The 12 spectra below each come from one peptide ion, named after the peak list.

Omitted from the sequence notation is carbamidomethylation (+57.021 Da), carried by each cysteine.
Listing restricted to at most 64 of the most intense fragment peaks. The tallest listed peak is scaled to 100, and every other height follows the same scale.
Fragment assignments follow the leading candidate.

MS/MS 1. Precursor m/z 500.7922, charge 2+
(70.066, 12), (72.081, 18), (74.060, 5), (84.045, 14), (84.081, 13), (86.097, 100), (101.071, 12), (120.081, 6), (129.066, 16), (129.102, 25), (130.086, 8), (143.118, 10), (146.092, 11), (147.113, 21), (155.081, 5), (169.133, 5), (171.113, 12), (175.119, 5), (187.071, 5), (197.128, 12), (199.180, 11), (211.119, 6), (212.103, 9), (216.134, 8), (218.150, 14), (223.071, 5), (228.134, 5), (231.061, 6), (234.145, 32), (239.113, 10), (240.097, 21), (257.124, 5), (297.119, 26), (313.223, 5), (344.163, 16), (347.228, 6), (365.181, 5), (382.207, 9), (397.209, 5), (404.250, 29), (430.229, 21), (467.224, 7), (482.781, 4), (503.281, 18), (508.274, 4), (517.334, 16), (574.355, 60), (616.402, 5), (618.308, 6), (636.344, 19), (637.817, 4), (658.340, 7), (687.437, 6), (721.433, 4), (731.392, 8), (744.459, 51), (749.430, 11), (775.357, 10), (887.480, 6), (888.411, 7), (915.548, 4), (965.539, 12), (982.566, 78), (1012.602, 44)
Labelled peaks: 147.11 [y1 +K] | 234.15 [y2 +S] | 347.23 [y3 +L] | 404.25 [y4 +G] | 517.33 [y5 +L] | 574.36 [y6 +G] | 687.44 [y7 +L] | 744.46 [y8 +G] | 257.12 [b2 +QQ] | 129.10 [y1-H2O] | 130.09 [y1-NH3] | 216.13 [y2-H2O] | 239.11 [b2-H2O] | 240.10 [b2-NH3] | 297.12 [b3-NH3] | 467.22 [b5-NH3] | 636.34 [b7-H2O] | 749.43 [b8-H2O] | 101.07 [a1] | 143.12 [int. GL-CO] | 171.11 [int. GL] | 228.13 [int. GLG] | 84.05 [immonium Q-NH3] | 84.08 [immonium K-NH3] | 86.10 [immonium L/I]
Shortlist:
* QQGLGLGLSK (99%)

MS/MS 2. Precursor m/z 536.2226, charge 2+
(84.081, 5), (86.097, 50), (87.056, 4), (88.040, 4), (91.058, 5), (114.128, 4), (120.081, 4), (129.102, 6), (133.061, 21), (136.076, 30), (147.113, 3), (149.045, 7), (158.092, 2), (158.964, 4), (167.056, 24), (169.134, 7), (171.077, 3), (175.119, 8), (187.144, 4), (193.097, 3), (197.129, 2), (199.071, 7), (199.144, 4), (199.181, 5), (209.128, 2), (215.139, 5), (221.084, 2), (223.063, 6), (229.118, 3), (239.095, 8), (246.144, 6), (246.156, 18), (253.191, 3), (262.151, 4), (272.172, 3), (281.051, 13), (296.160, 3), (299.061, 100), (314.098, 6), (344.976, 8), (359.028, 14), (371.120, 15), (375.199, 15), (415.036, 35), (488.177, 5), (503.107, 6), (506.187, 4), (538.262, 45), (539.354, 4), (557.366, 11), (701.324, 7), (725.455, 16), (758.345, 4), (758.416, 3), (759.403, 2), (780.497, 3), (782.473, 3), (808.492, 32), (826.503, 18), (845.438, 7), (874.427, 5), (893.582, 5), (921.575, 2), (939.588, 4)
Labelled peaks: 175.12 [y1 +R] | 246.16 [y2 +A] | 375.20 [y3 +E] | 538.26 [y4 +Y] | 701.32 [y5 +Y] | 758.35 [y6 +G] | 199.07 [b2 +(-17.03)-QS] | 314.10 [b3 +D] | 371.12 [b4 +G] | 158.09 [y1-NH3] | 171.08 [a2] | 88.04 [immonium D] | 136.08 [immonium Y]
Shortlist:
* (-17.03)-QSDGYYEAR (99%)

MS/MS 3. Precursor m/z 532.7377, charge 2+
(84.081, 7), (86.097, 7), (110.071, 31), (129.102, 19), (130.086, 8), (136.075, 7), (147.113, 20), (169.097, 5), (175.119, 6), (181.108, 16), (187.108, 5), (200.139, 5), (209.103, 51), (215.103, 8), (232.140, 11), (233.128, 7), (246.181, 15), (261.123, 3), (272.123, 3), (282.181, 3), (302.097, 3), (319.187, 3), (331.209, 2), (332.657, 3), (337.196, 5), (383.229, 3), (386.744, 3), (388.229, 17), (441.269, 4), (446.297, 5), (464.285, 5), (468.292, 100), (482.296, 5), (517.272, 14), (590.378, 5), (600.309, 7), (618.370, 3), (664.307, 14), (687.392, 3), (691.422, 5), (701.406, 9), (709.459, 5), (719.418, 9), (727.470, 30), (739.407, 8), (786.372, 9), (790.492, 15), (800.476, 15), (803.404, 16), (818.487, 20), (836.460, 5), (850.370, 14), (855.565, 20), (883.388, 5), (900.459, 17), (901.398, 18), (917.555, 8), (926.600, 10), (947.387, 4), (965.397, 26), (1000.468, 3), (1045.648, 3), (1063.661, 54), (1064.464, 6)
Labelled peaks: 175.12 [y1 +R] | 232.14 [y2 +G] | 331.21 [y3 +V] | 388.23 [y4 +G] | 517.27 [y5 +E] | 664.31 [y6 +M(+15.99)] | 332.66 [y6 2+] | 850.37 [y8 +GE] | 965.40 [y9 +D] | 215.10 [b2 +VD] | 272.12 [b3 +G] | 600.31 [y6-CH4SO] | 786.37 [y8-CH4SO] | 901.40 [y9-CH4SO] | 947.39 [y9-H2O] | 187.11 [a2] | 1064.46 [prec]
Shortlist:
* VDGEM(+15.99)EGVGR (99%)

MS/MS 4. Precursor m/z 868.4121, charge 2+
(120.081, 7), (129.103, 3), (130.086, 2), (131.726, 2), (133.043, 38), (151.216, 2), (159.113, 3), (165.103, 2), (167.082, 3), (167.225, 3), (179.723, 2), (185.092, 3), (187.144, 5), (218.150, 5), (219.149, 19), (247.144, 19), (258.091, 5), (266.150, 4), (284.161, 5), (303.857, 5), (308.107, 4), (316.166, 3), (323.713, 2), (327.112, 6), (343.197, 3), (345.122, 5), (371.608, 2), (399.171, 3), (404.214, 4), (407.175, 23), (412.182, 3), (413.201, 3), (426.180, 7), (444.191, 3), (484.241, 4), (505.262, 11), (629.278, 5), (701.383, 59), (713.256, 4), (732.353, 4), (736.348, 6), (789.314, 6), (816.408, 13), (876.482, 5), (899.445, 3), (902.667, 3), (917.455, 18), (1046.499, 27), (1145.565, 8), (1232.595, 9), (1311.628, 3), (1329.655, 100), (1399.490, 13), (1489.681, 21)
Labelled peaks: 218.15 [y2 +AK] | 404.21 [y4 +GE] | 505.26 [y5 +T] | 701.38 [y7 +PV] | 816.41 [y8 +D] | 917.46 [y9 +T] | 1046.50 [y10 +E] | 1145.57 [y11 +V] | 1232.60 [y12 +S] | 1329.66 [y13 +P] | 1489.68 [y14 +C] | 247.14 [b2 +VF] | 407.18 [b3 +C] | 129.10 [y1-H2O] | 130.09 [y1-NH3] | 899.45 [y9-H2O] | 219.15 [a2] | 167.08 [int. PS-H2O] | 185.09 [int. PS] | 258.09 [int. CP] | 266.15 [int. PSV-H2O] | 284.16 [int. PSV] | 308.11 [int. FC] | 327.11 [int. CPS-H2O] | 345.12 [int. CPS] | 413.20 [int. PSVE] | 444.19 [int. CPSV] | 484.24 [int. PVTGE] | 629.28 [int. PSVETD] | 120.08 [immonium F] | 133.04 [immonium C(cam)]
Shortlist:
* VFCPSVETDPVTGEAK (99%)

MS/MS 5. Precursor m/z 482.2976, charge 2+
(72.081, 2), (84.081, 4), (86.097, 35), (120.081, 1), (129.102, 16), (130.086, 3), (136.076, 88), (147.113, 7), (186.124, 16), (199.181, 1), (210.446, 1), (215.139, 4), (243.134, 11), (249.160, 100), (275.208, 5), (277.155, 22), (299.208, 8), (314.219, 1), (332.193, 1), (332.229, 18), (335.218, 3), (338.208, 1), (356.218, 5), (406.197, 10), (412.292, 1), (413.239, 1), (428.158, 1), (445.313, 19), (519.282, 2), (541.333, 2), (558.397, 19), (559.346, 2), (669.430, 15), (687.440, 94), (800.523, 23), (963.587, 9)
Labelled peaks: 147.11 [y1 +K] | 275.21 [y2 +K] | 332.23 [y3 +G] | 445.31 [y4 +I] | 558.40 [y5 +I] | 687.44 [y6 +E] | 800.52 [y7 +I] | 277.16 [b2 +YI] | 406.20 [b3 +E] | 519.28 [b4 +I] | 129.10 [y1-H2O] | 130.09 [y1-NH3] | 314.22 [y3-H2O] | 669.43 [y6-H2O] | 335.22 [y6-H2O 2+] | 249.16 [a2] | 963.59 [prec] | 186.12 [int. GK] | 215.14 [int. IE-CO] | 243.13 [int. IE] | 299.21 [int. IGK] | 338.21 [int. IEI-H2O] | 356.22 [int. IEI] | 412.29 [int. IIGK] | 413.24 [int. EIIG] | 84.08 [immonium K-NH3] | 86.10 [immonium L/I] | 136.08 [immonium Y]
Shortlist:
* YIEIIGKK (99%)

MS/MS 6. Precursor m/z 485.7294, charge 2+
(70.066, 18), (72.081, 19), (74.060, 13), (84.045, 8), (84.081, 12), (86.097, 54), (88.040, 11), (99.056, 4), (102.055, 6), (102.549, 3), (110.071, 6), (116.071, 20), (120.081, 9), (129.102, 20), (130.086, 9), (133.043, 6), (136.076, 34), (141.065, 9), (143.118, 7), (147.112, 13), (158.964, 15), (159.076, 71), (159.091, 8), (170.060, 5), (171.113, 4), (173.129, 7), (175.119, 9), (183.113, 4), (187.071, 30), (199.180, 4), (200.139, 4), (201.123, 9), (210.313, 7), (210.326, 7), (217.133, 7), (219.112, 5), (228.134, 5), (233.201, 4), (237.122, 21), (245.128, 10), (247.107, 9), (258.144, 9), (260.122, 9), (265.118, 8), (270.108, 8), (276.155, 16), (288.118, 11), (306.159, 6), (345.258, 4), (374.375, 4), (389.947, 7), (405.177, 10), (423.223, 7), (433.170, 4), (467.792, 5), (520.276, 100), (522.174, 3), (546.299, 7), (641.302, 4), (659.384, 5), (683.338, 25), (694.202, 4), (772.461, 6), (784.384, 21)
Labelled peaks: 147.11 [y1 +K] | 276.16 [y2 +E] | 423.22 [y3 +F] | 520.28 [y4 +P] | 683.34 [y5 +Y] | 784.38 [y6 +T] | 187.07 [b2 +DA] | 288.12 [b3 +T] | 129.10 [y1-H2O] | 130.09 [y1-NH3] | 258.14 [y2-H2O] | 270.11 [b3-H2O] | 433.17 [b4-H2O] | 88.04 [a1] | 159.08 [a2] | 260.12 [a3] | 217.13 [int. PF-CO] | 237.12 [int. TY-CO] | 245.13 [int. PF] | 247.11 [int. TY-H2O] | 265.12 [int. TY] | 70.07 [immonium P] | 74.06 [immonium T] | 84.05 [immonium E-H2O] | 84.08 [immonium K-NH3] | 102.06 [immonium E] | 120.08 [immonium F] | 136.08 [immonium Y]
Shortlist:
* DATYPFEK (99%)

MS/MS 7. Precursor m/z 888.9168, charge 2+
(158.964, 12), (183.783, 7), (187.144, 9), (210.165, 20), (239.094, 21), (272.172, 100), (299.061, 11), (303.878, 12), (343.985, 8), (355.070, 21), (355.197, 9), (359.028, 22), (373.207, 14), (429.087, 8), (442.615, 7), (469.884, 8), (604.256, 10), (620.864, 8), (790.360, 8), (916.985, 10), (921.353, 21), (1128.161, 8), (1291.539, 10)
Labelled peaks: 272.17 [y2 +PR] | 604.26 [y5 +GCD] | 921.35 [y8 +DAM] | 1291.54 [y11 +EQI] | 373.21 [b4] | 355.20 [b4-H2O]
Shortlist:
* TGLTLEQIDAMGCDPR (90%)

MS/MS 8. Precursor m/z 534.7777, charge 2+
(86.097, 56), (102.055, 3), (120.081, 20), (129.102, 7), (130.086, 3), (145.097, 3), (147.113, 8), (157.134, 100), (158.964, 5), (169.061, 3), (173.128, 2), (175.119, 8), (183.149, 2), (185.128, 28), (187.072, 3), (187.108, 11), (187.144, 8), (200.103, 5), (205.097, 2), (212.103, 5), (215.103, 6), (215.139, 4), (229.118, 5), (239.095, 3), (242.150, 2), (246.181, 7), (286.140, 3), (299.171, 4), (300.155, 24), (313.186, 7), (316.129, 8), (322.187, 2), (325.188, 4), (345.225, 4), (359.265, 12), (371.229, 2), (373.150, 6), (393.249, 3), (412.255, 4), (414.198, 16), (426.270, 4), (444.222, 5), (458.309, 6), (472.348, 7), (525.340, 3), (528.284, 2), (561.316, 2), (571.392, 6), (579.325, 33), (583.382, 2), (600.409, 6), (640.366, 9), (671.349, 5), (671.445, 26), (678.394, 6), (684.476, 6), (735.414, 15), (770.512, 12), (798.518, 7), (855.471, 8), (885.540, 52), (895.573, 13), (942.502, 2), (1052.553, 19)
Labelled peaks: 175.12 [y1 +R] | 322.19 [y2 +F] | 579.33 [y5 +GTV] | 678.39 [y6 +V] | 735.41 [y7 +G] | 187.07 [b2 +EG] | 561.32 [y5-H2O] | 169.06 [b2-H2O] | 316.13 [b3-H2O] | 373.15 [b4-H2O] | 102.06 [a1] | 120.08 [immonium F]
Shortlist:
* EGFGVGTVFR (99%)

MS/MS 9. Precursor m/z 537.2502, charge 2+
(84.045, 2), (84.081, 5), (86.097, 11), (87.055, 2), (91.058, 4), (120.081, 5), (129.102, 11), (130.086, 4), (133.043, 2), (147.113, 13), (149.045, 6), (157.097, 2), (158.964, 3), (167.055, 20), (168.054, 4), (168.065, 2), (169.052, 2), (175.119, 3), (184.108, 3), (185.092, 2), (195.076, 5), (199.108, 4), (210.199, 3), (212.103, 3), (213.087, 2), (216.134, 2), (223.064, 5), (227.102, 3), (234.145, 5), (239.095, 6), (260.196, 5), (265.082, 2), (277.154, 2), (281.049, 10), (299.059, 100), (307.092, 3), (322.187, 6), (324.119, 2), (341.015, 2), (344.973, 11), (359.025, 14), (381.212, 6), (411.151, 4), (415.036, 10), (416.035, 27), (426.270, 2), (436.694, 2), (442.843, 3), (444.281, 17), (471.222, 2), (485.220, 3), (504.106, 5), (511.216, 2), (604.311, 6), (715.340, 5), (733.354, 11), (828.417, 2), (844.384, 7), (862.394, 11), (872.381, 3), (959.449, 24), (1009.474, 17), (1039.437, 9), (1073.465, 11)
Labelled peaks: 147.11 [y1 +K] | 260.20 [y2 +I] | 444.28 [y4 +PS] | 604.31 [y5 +C] | 733.35 [y6 +E] | 862.39 [y7 +E] | 959.45 [y8 +P] | 212.10 [b2 +NP] | 129.10 [y1-H2O] | 130.09 [y1-NH3] | 426.27 [y4-H2O] | 715.34 [y6-H2O] | 844.38 [y7-H2O] | 471.22 [y8-H2O 2+] | 195.08 [b2-NH3] | 324.12 [b3-NH3] | 87.06 [a1] | 184.11 [a2] | 84.05 [immonium E-H2O] | 84.08 [immonium K-NH3] | 86.10 [immonium L/I] | 133.04 [immonium C(cam)]
Shortlist:
* NPEECPSIK (99%)

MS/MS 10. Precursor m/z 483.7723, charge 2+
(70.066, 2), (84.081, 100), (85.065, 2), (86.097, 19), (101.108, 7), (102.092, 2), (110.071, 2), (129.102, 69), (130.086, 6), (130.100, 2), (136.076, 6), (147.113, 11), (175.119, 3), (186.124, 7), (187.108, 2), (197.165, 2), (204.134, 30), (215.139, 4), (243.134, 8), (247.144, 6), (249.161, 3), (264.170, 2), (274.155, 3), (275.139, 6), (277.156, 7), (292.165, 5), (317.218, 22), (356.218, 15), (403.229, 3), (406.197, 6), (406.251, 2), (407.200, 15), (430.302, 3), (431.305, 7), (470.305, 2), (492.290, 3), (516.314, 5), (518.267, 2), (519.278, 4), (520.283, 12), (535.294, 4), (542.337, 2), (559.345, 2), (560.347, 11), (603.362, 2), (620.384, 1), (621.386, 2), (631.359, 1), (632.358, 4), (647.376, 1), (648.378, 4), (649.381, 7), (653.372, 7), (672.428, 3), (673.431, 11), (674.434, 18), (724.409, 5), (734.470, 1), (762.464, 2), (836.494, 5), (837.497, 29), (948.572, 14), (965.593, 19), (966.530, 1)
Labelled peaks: 175.12 [y1 +R] | 403.23 [y3 +ID] | 516.31 [y4 +L] | 653.37 [y5 +H] | 724.41 [y6 +A] | 837.50 [y7 +L] | 243.13 [b2 +EL] | 215.14 [a2] | 966.53 [prec] | 86.10 [immonium L/I] | 110.07 [immonium H]
Shortlist:
* ELAHLIDR (90%)

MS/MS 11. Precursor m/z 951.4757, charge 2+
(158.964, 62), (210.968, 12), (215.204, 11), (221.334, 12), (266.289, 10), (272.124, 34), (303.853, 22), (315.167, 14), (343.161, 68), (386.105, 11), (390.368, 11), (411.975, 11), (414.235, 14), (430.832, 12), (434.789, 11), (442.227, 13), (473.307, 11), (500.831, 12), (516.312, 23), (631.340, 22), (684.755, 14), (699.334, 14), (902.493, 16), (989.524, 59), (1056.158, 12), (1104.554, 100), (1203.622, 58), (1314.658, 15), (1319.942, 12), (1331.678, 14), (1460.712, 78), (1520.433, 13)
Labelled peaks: 516.31 [y4] | 631.34 [y5 +D] | 902.49 [y8 +SAI] | 989.52 [y9 +S] | 1104.55 [y10 +D] | 1203.62 [y11 +V] | 1331.68 [y12 +Q] | 1460.71 [y13 +E] | 272.12 [b3 +GVD] | 343.16 [b4 +A] | 442.23 [b5 +V] | 699.33 [b7 +EQ] | 1314.66 [y12-NH3] | 315.17 [a4] | 414.24 [a5]
Shortlist:
* GVDAVEQVDSSAIDEIVR (99%)

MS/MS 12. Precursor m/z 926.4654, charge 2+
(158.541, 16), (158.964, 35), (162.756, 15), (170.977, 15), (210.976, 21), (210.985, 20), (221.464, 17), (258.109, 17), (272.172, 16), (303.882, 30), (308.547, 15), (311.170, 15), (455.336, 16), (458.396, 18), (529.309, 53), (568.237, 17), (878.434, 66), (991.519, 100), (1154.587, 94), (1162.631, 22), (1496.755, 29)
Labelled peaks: 272.17 [y2 +PR] | 529.31 [y5 +GVT] | 878.43 [y8 +SFD] | 991.52 [y9 +L] | 1154.59 [y10 +Y] | 258.11 [b3 +EAG] | 568.24 [b6-NH3]
Shortlist:
* EAGVNNLYLSFDGVTPR (90%)

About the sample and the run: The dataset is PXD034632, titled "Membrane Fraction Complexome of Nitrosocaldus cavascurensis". Sample origin: Candidatus Nitrosocaldus cavascurensis. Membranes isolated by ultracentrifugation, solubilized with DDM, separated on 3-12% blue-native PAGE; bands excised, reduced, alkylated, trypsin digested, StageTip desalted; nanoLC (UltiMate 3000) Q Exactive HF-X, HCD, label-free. Protease used: trypsin. Charge deconvolution was applied to those fragments whose charge was readable.